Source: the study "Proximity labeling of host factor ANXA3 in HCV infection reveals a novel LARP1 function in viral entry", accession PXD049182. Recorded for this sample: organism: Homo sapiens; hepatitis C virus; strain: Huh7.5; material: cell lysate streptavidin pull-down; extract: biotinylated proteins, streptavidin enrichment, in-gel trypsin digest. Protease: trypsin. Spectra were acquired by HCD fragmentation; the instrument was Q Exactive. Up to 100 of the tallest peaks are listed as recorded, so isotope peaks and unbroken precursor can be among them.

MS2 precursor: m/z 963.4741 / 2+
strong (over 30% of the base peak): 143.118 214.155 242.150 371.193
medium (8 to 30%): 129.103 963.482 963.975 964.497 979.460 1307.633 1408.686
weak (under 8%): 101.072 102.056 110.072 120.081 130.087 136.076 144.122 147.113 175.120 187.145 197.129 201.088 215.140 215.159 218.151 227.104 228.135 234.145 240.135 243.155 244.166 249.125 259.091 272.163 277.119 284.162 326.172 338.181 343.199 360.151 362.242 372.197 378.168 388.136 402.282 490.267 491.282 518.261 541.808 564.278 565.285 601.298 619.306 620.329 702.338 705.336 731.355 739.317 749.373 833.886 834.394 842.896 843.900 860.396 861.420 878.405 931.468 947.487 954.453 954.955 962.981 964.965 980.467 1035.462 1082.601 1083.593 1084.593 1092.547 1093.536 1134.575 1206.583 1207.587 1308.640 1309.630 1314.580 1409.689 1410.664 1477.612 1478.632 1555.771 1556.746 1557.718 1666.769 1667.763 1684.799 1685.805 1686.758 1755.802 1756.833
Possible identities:
  (+57.02)-IAEFTTNLTEEEEKSK [85%]
Theoretical neutral mass: 1924.9266 Da | Share of listed intensity explained: 76% | Cleavages seen: 15 of 15 | Measured neutral mass: 1924.934 Da
Ions assigned: 102.056 imm E, 120.081 imm F, 129.103 y1-H2O, 130.087 y1-NH3, 143.118 a1, 144.122 a1 13C, 147.113 y1, 187.145 int. LT-CO, 197.129 int. LT-H2O, 201.088 int. AE, 214.155 a2, 215.140 int. LT, 215.159 a2 13C, 228.135 int. NL, 234.145 y2, 242.150 b2, 243.155 b2 13C, 249.125 int. FT, 259.091 int. EE, 277.119 int. EF, 343.199 a3, 362.242 y3, 371.193 b3, 372.197 b3 13C, 378.168 int. EFT, 388.136 int. EEE, 490.267 a4, 491.282 y4, 518.261 b4, 601.298 b5-H2O, 619.306 b5, 620.329 y5, 702.338 b6-H2O, 731.355 y6-H2O, 749.373 y6, 833.886 y14-H2O 2+, 834.394 b7, 842.896 y14 2+, 860.396 y7-H2O, 878.405 y7, 947.487 b8, 954.453 parent-H2O 2+, 954.955 parent-NH3 2+, 979.460 y8, 980.467 y8 13C, 1092.547 y9, 1206.583 y10, 1207.587 y10 13C, 1307.633 y11, 1308.640 y11 13C, 1408.686 y12, 1409.689 y12 13C, 1555.771 y13, 1666.769 y14-H2O, 1667.763 y14-H2O 13C, 1684.799 y14, 1685.805 y14 13C, 1755.802 y15